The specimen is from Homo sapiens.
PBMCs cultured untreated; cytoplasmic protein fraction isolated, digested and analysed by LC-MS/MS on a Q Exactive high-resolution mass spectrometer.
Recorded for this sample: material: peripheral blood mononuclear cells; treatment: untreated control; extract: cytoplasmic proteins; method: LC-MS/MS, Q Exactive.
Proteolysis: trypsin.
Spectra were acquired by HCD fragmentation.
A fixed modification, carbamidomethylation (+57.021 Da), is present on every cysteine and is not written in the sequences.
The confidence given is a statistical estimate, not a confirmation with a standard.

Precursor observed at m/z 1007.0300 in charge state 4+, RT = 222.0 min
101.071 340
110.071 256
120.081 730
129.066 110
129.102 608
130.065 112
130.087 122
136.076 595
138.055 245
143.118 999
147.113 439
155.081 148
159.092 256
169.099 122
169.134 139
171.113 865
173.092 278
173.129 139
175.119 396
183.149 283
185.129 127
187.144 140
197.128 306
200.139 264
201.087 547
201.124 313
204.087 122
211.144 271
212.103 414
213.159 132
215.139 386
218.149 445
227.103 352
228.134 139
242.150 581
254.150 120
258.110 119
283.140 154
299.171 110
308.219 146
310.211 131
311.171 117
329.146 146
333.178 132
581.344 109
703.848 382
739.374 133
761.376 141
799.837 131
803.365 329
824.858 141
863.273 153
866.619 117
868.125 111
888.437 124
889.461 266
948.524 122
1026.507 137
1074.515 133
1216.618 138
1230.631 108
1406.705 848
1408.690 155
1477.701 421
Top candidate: GIAEQTVVTLRNPNAVLTLVDDNLAPEYQKELWDAK selected as M+1, probability 50%; else GIAEQTVVTLRNPN[Deamidated]AVLTLVDDNLAPEYQKELWDAK, probability 15%; else GIAEQTVVTLRN[Deamidated]PNAVLTLVDDNLAPEYQKELWDAK, probability 10%; else GIAEQTVVTLRNPNAVLTLVDDN[Deamidated]LAPEYQKELWDAK, probability 10%
Protein match: Ras GTPase-activating-like protein IQGAP2 (IQGAP2, Q13576)
Location: 228-263
Taxon: Homo sapiens
Observed mass: 4024.091 Da (M+1 peak)
Interpreted peaks for the leading candidate: 101.071 -> immonium Q | 129.102 -> y1-H2O | 130.087 -> y1-NH3 | 136.076 -> immonium Y | 143.118 -> a2 | 147.113 -> y1 | 159.092 -> immonium W | 171.113 -> b2 | 200.139 -> y2-H2O | 201.124 -> y2-NH3 | 218.149 -> y2 | 242.150 -> b3 | 283.140 -> int PNA | 299.171 -> int NLA | 329.146 -> int AEQ | 333.178 -> y3 | 703.848 -> y11²⁺ | 739.374 -> y12²⁺ | 761.376 -> y6 | 889.461 -> y7 | 1230.631 -> y21²⁺ | 1406.705 -> y11